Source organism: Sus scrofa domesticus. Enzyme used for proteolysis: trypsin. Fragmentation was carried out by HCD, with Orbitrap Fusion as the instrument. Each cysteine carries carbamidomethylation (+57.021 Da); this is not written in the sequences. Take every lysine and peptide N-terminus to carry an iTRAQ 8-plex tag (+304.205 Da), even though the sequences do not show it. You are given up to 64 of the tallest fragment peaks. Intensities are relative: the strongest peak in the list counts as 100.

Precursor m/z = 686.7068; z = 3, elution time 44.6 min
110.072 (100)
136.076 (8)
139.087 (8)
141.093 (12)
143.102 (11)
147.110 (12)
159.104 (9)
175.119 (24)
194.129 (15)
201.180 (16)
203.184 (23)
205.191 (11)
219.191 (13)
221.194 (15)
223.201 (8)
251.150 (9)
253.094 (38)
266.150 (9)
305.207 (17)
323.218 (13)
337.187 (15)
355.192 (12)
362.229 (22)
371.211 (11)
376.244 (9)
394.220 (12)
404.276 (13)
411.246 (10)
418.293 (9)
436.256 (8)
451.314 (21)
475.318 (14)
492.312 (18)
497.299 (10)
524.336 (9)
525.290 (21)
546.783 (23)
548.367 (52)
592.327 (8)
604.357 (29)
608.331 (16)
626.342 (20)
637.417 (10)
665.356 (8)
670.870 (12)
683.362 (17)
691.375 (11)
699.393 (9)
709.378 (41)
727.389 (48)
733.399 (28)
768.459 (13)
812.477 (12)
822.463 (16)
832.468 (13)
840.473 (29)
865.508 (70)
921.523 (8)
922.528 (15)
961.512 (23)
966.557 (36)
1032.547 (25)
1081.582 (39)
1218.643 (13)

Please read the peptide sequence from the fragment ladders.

Precursor at m/z 686.7068 and 3+, hence neutral mass 2057.099 Da.

y series, read from the C-terminus, beginning at water plus a proton (19.018):
y1 175.119: +156.101 = R
y3 411.246: +236.127 = a gap that may be H + V (this step gives no order)
y4 524.336: +113.090 = L/I
y5 637.417: +113.081 = L/I
y6 768.459: +131.042 = M
y7 865.508: +97.049 = P
y8 966.557: +101.049 = T
y9 1081.582: +115.025 = D
y10 1218.643: +137.061 = H
Intact peptide (MH+) less the final y ion: 839.46 = a gap (residues unknown)

b ions in order from the N-terminus, measured from a proton (1.007):
b1 362.229: +361.222 = G with the terminal +304.21
b2 525.290: +163.061 = Y
b3 626.342: +101.052 = T
b4 727.389: +101.047 = T
b5 840.473: +113.084 = L/I

Reading, N- to C-terminus: GYTTLHDTPMLL<gap 236.127>R (unresolved stretches are given as masses). L is written for L/I.

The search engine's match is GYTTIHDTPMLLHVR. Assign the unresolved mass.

HV weighs 236.127, for the gap of 236.127.
Total: 2057.103 Da calculated, 2057.099 Da from the precursor.

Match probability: 99%
Fragment assignments: 110.072 = immonium H, 136.076 = immonium Y, 175.119 = y1, 251.150 = IH internal, 253.094 = HD internal, 362.229 = b1, 394.220 = y3-17, 411.246 = y3, 497.299 = a2, 524.336 = y4, 525.290 = b2, 546.783 = b7^2+, 592.327 = PMLLH internal, 608.331 = b3-18, 626.342 = b3, 637.417 = y5, 709.378 = b4-18, 727.389 = b4, 768.459 = y6, 812.477 = a5, 822.463 = b5-18, 840.473 = b5, 865.508 = y7, 966.557 = y8, 1081.582 = y9, 1218.643 = y10